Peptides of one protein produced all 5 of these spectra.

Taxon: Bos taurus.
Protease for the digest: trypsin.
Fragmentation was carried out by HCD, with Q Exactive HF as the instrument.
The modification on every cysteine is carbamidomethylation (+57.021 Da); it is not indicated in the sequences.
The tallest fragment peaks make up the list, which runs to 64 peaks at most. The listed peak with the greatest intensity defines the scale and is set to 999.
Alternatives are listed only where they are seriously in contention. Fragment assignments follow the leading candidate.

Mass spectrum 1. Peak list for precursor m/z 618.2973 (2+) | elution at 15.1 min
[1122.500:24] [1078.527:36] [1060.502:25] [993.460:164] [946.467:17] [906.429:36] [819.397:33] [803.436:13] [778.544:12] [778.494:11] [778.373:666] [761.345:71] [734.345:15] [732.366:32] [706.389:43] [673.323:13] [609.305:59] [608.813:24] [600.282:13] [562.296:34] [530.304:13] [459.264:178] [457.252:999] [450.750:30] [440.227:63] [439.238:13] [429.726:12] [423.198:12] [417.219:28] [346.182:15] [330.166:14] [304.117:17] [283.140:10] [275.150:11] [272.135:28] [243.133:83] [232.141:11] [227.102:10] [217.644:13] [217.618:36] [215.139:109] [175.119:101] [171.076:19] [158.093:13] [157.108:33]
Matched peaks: y1 (175.119) | y2 (232.141) | y3 (346.182) | y4 (417.219) | y5 (530.304) | y7 (732.366) | y8 (819.397) | y9 (906.429) | y10 (993.460) | y11 (1122.500) | b2 (243.133) | b3 (330.166) | y1-H2O (157.108) | y1-NH3 (158.093) | a2 (215.139)
Candidate: IESSSDSLANGR, secure

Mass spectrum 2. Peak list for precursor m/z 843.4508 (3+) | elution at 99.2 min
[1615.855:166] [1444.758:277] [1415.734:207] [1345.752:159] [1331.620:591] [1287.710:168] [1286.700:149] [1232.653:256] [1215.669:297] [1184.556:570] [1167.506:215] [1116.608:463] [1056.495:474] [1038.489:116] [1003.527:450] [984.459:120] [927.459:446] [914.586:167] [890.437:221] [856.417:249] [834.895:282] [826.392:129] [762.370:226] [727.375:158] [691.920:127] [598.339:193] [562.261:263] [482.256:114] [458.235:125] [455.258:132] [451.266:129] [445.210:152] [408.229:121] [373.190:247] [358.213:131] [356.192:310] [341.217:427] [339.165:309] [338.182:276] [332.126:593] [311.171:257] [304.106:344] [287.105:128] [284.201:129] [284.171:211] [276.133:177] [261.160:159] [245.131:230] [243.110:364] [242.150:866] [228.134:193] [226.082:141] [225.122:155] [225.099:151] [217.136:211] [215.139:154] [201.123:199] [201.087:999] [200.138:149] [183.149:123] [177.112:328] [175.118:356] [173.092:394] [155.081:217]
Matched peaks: y2 (284.171) | y4 (562.261) | y6 (762.370) | y7 (890.437) | y8 (1003.527) | y9 (1116.608) | y10 (1215.669) | y11 (1286.700) | y12 (1415.734) | y14 (1615.855) | b2 (201.087) | b3 (332.126) | b4 (445.210) | a2 (173.092) | LQV internal (341.217) | MLQ internal (373.190) | y11 13C (1287.710)
Candidate: AEMLQVLQSLEAVLIQTVYDHK, secure

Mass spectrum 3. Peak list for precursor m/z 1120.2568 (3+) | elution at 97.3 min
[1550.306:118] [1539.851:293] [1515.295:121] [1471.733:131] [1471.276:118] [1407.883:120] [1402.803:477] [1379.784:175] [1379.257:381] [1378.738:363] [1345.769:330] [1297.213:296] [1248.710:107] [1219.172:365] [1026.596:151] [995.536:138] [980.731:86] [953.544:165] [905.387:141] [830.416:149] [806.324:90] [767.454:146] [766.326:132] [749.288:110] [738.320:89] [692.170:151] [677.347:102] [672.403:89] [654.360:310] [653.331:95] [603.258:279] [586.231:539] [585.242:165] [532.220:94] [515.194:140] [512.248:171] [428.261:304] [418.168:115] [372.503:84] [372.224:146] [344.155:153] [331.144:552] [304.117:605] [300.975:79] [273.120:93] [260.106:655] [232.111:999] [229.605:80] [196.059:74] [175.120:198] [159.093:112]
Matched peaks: y1 (175.120) | y4 (428.261) | y6 (654.360) | y7 (767.454) | y9 (953.544) | y12 (1248.710) | y13 (1345.769) | y14 (1402.803) | y15 (1539.851) | y20^2 (1026.596) | y24^2 (1219.172) | y26^2 (1297.213) | y27^2 (1378.738) | y29^2 (1471.276) | y31^2 (1550.306) | b2 (260.106) | b3 (331.144) | b4 (418.168) | b5 (532.220) | b6 (603.258) | b7 (766.326) | b5-NH3 (515.194) | b6-H2O (585.242) | b6-NH3 (586.231) | b7-NH3 (749.288) | b8-NH3 (806.324) | b9-NH3 (905.387) | a2 (232.111) | a7 (738.320) | ASN internal (273.120) | ASNA internal (344.155)
Candidate: CVASNAYGVAQSVVNLSVHGPPVVSVLPEGPVR, secure

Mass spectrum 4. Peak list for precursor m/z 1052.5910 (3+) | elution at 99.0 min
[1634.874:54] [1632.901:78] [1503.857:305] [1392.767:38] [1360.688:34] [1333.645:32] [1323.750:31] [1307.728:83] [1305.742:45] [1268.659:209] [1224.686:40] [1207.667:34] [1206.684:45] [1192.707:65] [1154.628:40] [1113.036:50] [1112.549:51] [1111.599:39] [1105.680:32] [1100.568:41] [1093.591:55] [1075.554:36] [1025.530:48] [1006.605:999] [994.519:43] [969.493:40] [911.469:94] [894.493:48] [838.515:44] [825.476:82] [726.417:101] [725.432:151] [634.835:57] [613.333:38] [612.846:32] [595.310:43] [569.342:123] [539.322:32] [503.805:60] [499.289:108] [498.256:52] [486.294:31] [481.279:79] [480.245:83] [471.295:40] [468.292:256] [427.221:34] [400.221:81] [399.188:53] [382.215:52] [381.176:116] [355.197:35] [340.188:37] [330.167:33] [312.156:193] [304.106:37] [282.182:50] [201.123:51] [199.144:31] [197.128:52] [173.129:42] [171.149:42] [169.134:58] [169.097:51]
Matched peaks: y4 (468.292) | y5 (569.342) | y7 (725.432) | y8 (838.515) | y10 (1006.605) | y10^2 (503.805) | y11 (1105.680) | y12 (1192.707) | y13 (1307.728) | y15 (1503.857) | y16 (1632.901) | b2 (199.144) | b5 (400.221) | b6 (499.289) | b12 (1111.599) | b13 (1224.686) | b14 (1323.750) | b6-H2O (481.279) | b11-H2O (994.519) | b12-H2O (1093.591) | b13-H2O (1206.684) | b14-H2O (1305.742) | b15-H2O (1392.767) | a2 (171.149) | a6 (471.295) | PA internal (169.097) | VP-CO internal (169.134) | SI-CO internal (173.129) | VP internal (197.128) | SI internal (201.123) | PAL internal (282.182) | PVD internal (312.156) | LES internal (330.167) | PLE internal (340.188) | SVPA internal (355.197) | PVDS internal (399.188) | PLES internal (427.221) | PVDSV internal (498.256) | PALGVT internal (539.322) | PVDSVP internal (595.310)
Candidate: VVGGSVPLESSVLVSIEPVDSVPALGVTPPVR, secure

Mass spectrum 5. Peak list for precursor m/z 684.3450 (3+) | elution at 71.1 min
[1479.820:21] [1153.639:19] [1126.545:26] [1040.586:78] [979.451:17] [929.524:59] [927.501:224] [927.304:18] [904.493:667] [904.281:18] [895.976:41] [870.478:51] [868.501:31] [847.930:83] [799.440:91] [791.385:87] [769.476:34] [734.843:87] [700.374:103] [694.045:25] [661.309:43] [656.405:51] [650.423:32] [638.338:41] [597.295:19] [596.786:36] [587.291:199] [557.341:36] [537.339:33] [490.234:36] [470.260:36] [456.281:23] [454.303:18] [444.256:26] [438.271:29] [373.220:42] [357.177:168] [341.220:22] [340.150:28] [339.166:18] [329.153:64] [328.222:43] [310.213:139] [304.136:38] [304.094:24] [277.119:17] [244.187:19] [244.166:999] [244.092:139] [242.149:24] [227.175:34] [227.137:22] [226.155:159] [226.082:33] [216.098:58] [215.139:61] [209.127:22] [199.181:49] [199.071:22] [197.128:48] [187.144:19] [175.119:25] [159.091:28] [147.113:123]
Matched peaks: y1 (175.119) | y5 (638.338) | y8 (979.451) | y8^2 (490.234) | y11^2 (596.786) | y12^2 (661.309) | y13^2 (734.843) | y14^2 (791.385) | y15^2 (847.930) | b2 (244.092) | b3 (357.177) | b4 (470.260) | b2-H2O (226.082) | b3-H2O (339.166) | b3-NH3 (340.150) | a2 (216.098)
Candidate: NELLLFEAAAPEDSGRYR, secure
Looks chimeric with: GDGPICLVLAPTR [z=2] - y3 (373.220) | y4 (444.256) | y5 (557.341) | y6 (656.405) | y8 (929.524)

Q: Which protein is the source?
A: Basement membrane-specific heparan sulfate proteoglycan core protein (HSPG2, A0AAA9TDR0).